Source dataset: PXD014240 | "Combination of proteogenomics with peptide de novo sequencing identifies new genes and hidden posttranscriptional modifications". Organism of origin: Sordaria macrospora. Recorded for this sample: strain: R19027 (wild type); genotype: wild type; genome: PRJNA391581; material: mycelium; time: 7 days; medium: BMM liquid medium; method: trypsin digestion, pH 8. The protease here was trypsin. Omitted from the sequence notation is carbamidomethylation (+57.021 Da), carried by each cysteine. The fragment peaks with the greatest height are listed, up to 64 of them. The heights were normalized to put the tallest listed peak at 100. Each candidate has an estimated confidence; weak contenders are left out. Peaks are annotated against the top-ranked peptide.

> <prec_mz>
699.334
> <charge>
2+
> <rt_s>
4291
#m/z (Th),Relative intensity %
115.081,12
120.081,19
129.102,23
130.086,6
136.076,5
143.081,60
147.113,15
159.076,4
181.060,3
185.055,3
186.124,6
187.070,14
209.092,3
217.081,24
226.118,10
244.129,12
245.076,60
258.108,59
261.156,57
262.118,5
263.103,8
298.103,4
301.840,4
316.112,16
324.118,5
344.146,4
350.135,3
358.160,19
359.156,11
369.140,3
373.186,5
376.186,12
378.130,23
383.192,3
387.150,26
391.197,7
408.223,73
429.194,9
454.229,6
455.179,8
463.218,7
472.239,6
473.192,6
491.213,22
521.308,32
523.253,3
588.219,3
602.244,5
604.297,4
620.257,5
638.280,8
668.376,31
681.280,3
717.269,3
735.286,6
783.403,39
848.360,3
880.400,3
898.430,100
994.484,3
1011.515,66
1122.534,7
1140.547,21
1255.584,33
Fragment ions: 147.113 -> y1 +K, 261.156 -> y2 +N, 408.223 -> y3 +F, 521.308 -> y4 +L, 668.376 -> y5 +F, 783.403 -> y6 +D, 898.430 -> y7 +D, 1011.515 -> y8 +L, 1140.547 -> y9 +E, 1255.584 -> y10 +D, 143.081 -> b2 +AA, 258.108 -> b3 +D, 387.150 -> b4 +E, 129.102 -> y1-H2O, 130.086 -> y1-NH3, 244.129 -> y2-NH3, 391.197 -> y3-NH3, 994.484 -> y8-NH3, 369.140 -> b4-H2O, 359.156 -> a4, 159.076 -> internal-AD-CO, 187.070 -> internal-AD, 217.081 -> internal-DE-CO, 245.076 -> internal-DE, 262.118 -> internal-FN, 263.103 -> internal-DF, 298.103 -> internal-ADE-H2O, 316.112 -> internal-ADE, 344.146 -> internal-LDD, 358.160 -> internal-DEL, 376.186 -> internal-DFL, 378.130 -> internal-DDF, 429.194 -> internal-ADEL, 491.213 -> internal-LDDF, 523.253 -> internal-DFLF, 120.081 -> Imm-F
Plausible peptides:
#1 AADELDDFLFNK | 0.99
Monoisotopic mass: 1396.6511 Da | Protein match: RNA helicase (SMACR_05246, A0A8S8ZUH8) | Location: 426-437 | Species: Sordaria macrospora | Neutral mass: 1396.653 Da